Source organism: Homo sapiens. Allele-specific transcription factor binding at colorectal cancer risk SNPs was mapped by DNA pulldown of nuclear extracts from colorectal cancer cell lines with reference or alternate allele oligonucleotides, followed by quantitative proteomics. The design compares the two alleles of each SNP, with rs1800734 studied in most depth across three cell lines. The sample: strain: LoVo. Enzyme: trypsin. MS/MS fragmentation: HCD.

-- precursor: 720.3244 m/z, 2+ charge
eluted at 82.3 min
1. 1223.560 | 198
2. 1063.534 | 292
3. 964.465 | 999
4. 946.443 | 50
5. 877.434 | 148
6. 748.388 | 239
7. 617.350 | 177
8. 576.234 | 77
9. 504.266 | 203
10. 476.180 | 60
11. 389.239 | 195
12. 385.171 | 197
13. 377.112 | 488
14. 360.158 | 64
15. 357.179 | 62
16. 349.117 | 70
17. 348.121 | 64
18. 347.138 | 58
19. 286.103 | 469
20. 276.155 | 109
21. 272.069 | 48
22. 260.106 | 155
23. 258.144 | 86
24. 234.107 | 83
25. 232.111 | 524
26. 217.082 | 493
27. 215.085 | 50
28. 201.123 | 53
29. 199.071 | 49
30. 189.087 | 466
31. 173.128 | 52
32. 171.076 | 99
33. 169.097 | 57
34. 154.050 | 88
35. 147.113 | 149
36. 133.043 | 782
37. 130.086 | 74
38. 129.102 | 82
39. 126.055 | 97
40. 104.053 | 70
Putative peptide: SEC(+57.02)VSEMLDLEK (prob. 0.99)
Monoisotopic mass: 1438.6320 Da | Share of listed intensity explained: 81% | Bonds covered: 10 of 11 | From protein: Breast cancer metastasis-suppressor 1 (BRMS1, Q9HCU9) | Protein positions: 58-69 | Observed mass: 1438.634 Da | Stretches of unproven order: S1-E2
Assigned peaks:
mz,ion
147.113,y(1)
276.155,y(2)
389.239,y(3)
504.266,y(4)
617.350,y(5)
748.388,y(6)
877.434,y(7)
964.465,y(8)
1063.534,y(9)
1223.560,y(10)
217.082,b(2)
377.112,b(3)
476.180,b(4)
129.102,y(1)-H2O
130.086,y(1)-NH3
258.144,y(2)-H2O
199.071,b(2)-H2O
189.087,a(2)
349.117,a(3)
232.111,C(+57.02)V-CO internal
260.106,C(+57.02)V internal
347.138,C(+57.02)VS internal
348.121,SEM internal
360.158,MLD internal
104.053,immonium M
133.043,immonium C(cam)